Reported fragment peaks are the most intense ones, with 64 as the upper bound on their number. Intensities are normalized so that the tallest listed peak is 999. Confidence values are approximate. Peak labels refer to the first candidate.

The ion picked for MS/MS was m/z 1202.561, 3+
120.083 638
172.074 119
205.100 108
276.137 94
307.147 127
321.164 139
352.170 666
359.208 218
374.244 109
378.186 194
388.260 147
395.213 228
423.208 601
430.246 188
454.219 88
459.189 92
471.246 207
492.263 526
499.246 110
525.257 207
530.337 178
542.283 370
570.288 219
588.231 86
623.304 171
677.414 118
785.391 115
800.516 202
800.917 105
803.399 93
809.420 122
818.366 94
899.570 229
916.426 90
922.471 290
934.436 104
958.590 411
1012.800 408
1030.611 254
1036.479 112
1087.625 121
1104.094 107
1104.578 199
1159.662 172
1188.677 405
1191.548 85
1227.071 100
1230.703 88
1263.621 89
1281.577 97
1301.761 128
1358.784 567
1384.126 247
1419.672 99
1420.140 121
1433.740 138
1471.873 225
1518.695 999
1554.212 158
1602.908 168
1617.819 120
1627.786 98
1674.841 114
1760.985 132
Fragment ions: [(395.213, "y3 +GYR"), (492.263, "y4 +P"), (623.304, "y5 +M"), (922.471, "y7 +WL"), (1281.577, "y10 +DED"), (1627.786, "y13 +AFK"), (1191.548, "y20^2"), (1227.071, "y21^2 +A"), (1384.126, "y24^2 +GQE"), (1518.695, "y27^2 +PTA"), (1554.212, "y28^2 +A"), (205.100, "b2 +FG"), (352.170, "b3 +F"), (499.246, "b4 +F"), (321.164, "y2-NH3"), (378.186, "y3-NH3"), (471.246, "a4"), (423.208, "GFFA internal"), (120.083, "Imm-F")]
Candidate peptides:
#1 FGFFAPTAGQEASQMASSYAFKDEDWLMPGYR | very likely
Chemical formula: C165H229N39O49S2 | Calculated mass: 3604.6068 Da | Matched intensity: 42% | Bond coverage: 13 of 31 | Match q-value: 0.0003 | Protein: 2-oxoisovalerate dehydrogenase subunit alpha (C122C_2002, A0A9Q3SWJ1) | Position in protein: 79-110 | Species: Leuconostoc gasicomitatum | Observed mass: 3604.661 Da | Order not shown by the fragments: F1-G2, P6-A8, G9-E11, S13-Y19, A20-K22, D23-D25, W26-L27, G30-R32

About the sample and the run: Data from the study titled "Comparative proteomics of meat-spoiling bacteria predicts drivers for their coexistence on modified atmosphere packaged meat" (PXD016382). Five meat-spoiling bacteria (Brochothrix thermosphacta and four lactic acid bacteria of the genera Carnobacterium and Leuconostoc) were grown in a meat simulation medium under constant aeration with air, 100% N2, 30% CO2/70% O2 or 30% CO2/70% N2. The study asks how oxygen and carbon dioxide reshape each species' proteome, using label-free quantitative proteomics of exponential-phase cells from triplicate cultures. Experimental condition: material: bacterial cells; medium: meat simulation medium; time: exponential growth phase. Protease used: trypsin. Acquisition: HCD on Q Exactive HF-X.